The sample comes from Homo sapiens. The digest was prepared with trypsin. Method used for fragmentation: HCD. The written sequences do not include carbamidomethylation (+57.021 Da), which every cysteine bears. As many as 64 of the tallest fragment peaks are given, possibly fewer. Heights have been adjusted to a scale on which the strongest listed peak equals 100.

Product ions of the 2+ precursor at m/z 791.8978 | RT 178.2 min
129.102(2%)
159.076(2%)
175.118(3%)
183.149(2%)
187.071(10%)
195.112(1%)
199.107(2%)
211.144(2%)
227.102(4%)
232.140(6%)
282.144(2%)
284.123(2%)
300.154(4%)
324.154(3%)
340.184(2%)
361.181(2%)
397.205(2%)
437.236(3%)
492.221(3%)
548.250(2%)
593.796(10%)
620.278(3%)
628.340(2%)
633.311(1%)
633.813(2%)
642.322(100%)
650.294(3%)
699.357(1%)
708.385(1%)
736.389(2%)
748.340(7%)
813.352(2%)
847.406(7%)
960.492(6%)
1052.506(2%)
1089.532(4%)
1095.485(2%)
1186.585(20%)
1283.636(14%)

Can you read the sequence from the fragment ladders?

Since the precursor at m/z 791.8978 has charge 2+, its neutral mass is 1581.781 Da.

Reading the y ions from the C-terminus, with water plus a proton (19.018) as the start:
y1 175.118: +156.100 = R
y2 232.140: +57.022 = G
y3 361.181: +129.041 = E
y4 492.221: +131.040 = M
y5 620.278: +128.057 = Q
y6 748.340: +128.062 = Q
y7 847.406: +99.066 = V
y8 960.492: +113.086 = L/I
y9 1089.532: +129.040 = E
y10 1186.585: +97.053 = P
y11 1283.636: +97.051 = P
Mass difference, last y ion to MH+: 299.15 = a gap that may be L/I + W (this step gives no order)

b ladder, starting at 1.007 for a proton, read from the N-terminus:
b(n) 187.071: +186.064 = a gap that may be W, or A + D, or E + G (this step gives no order)
b(n) 300.154: +113.083 = L/I
b(n) 397.205: +97.051 = P
b(n) 736.389: +339.184 = an open gap

Result: <186.064>LPPELVQQMEGR, incomplete where a mass is shown. Mass does not tell L from I, so L stands for either.

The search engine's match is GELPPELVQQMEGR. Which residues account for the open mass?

GE weighs 186.064, for the gap of 186.064.
Whole peptide: calculated 1581.782 Da, measured 1581.781.

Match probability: 99%
Peaks accounted for:
mz,ion
159.076,a2
175.118,y1
183.149,LP-CO internal
187.071,b2
195.112,PP internal
199.107,PE-CO internal
211.144,LP internal
227.102,PE internal
232.140,y2
282.144,b3-H2O
300.154,b3
324.154,PPE internal
340.184,ELP internal
361.181,y3
397.205,b4
437.236,ELPP internal
492.221,y4
593.796,y10 2+
620.278,y5
633.311,y11-H2O 2+
633.813,y11-NH3 2+
642.322,y11 2+
736.389,b7
748.340,y6
847.406,y7
960.492,y8
1089.532,y9
1186.585,y10
1283.636,y11